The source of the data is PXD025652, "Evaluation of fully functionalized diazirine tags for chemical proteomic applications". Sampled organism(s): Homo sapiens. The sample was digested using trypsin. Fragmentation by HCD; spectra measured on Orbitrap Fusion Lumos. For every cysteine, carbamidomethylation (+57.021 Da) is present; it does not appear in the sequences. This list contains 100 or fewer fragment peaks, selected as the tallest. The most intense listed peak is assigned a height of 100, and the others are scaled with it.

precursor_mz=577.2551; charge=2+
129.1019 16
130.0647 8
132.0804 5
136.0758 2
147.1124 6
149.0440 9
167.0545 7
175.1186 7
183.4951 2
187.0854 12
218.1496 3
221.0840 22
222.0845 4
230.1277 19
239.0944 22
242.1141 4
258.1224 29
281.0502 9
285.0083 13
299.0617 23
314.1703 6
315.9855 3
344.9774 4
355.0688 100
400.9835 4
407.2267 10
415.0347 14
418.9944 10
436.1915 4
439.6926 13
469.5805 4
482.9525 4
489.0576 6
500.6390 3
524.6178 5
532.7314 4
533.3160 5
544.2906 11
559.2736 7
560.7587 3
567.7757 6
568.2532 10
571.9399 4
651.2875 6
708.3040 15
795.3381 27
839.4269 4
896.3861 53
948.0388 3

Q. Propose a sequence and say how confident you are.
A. AWTSGTNCTR
ID confidence: 99%

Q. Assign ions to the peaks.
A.
175.1186 → y1+
230.1277 → a2+
258.1224 → b2+
436.1915 → y3+
439.6926 → y8-H2O++
532.7314 → y9-H2O++
568.2532 → precursor-H2O++
651.2875 → y5+
708.3040 → y6+
795.3381 → y7+
896.3861 → y8+